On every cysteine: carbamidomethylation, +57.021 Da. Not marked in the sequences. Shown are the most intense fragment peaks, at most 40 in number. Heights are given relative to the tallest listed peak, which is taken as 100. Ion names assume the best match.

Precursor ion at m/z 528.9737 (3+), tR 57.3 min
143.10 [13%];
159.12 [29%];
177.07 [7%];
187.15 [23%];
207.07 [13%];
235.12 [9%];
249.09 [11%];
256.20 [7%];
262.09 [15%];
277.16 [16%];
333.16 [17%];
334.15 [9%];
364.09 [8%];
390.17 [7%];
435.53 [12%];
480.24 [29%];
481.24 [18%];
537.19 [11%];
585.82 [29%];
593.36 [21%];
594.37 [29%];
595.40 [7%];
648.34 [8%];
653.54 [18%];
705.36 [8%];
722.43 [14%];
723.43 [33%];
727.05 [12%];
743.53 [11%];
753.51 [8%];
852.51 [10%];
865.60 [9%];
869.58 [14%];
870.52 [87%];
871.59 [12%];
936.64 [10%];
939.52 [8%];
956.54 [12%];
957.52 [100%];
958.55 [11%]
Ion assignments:
865.60 → y8
936.64 → y9
537.19 → y10++
585.82 → y11++
743.53 → y14++
187.15 → b2
159.12 → a2
Possible peptides: {"VSLDPHAQVAVGILR(+10.01)": 0.75, "other": 0.25}

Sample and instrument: Biological source: Homo sapiens. Recorded for this sample: strain: HEK293 Flp-In T-REx; material: whole cell lysate; medium: SILAC DMEM high glucose with 10% dialyzed FBS; time: 72 h after siRNA transfection; silac mix: TRABD siRNA versus non-targeting siRNA. enzyme=trypsin. Acquisition details: instrument Orbitrap Ascend, fragmentation HCD. Fragment m/z values are accurate only to about 0.5.